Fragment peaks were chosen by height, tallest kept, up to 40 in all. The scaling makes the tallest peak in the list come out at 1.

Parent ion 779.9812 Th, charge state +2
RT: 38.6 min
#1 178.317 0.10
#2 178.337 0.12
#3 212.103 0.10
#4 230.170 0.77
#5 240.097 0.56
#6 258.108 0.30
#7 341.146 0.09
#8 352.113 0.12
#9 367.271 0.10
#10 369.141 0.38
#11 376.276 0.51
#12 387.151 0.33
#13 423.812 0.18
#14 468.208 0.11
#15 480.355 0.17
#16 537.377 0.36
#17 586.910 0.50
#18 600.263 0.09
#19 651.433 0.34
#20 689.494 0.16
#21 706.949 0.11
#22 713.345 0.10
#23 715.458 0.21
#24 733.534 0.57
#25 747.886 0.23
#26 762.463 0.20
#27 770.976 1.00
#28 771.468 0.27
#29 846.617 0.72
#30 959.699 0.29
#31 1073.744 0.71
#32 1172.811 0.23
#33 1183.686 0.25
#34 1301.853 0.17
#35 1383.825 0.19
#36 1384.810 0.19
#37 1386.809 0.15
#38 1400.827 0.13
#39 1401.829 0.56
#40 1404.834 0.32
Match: EQEVNILK[TMT6plex]K[TMT6plex], near certain, 99%
Elemental formula: C64[13C]8H125N15[15N]2O20 | Calculated monoisotopic mass: 1557.9496 Da | Error: -1.1 ppm | Bond coverage: 8 of 8 | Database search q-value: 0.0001 | From protein: Myosin-9 (MYH9, P35579) | Organism: Homo sapiens | Residues the ladder does not order: none
Peak identities: parent-H2O++ = 770.976, tag ion = 230.170, y3 = 846.617, y5 = 1073.744, y2 = 733.534, b2-H2O = 240.097, y1 = 376.276, y6++ = 586.910, b3-H2O = 369.141, y5++ = 537.377, y7++ = 651.433, b3 = 387.151, b2 = 258.108, y4 = 959.699, parent-NH3++ = 771.468, b8 = 1183.686, y6 = 1172.811, y8++ = 715.458, y4++ = 480.355, y7 = 1301.853, y8-NH3++ = 706.949, b4-H2O = 468.208, b6 = 713.345, b5 = 600.263

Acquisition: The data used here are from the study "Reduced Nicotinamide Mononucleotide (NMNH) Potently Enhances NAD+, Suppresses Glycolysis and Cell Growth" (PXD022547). Organism of origin: Homo sapiens. The protein sample was treated with trypsin for digestion. Instrument: Orbitrap Fusion Lumos, HCD.